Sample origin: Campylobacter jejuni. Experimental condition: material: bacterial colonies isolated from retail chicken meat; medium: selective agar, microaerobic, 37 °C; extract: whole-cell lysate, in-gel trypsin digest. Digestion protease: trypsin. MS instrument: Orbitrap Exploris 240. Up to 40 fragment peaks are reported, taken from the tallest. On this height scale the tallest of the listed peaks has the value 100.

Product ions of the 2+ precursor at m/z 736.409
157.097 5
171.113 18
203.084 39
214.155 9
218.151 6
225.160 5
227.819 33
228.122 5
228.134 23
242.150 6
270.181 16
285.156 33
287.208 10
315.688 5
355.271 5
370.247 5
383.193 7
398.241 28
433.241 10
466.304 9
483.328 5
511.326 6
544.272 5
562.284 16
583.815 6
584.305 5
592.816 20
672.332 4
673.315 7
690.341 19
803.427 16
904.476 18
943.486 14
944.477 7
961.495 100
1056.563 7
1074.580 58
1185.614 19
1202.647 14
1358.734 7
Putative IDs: {"IGVQLGTLQENTAK": "very strong"}
Elemental formula: C63H110N18O22
Cleavages seen: 11 of 13
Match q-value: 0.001
Protein's organism: Campylobacter jejuni
Marked peaks:
* 218.151 = y2 +AK
* 433.241 = y4 +NT
* 562.284 = y5 +E
* 690.341 = y6 +Q
* 803.427 = y7 +L
* 904.476 = y8 +T
* 961.495 = y9 +G
* 1074.580 = y10 +L
* 1202.647 = y11 +Q
* 1358.734 = y13 +GV
* 171.113 = b2 +IG
* 270.181 = b3 +V
* 398.241 = b4 +Q
* 511.326 = b5 +L
* 544.272 = y5-H2O
* 672.332 = y6-H2O
* 673.315 = y6-NH3
* 943.486 = y9-H2O
* 944.477 = y9-NH3
* 1056.563 = y10-H2O
* 1185.614 = y11-NH3
* 592.816 = y11-H2O^2
* 370.247 = a4
* 483.328 = a5
* 157.097 = GV internal
* 214.155 = QL-CO internal
* 228.134 = VQ internal
* 242.150 = QL internal
* 285.156 = GVQ internal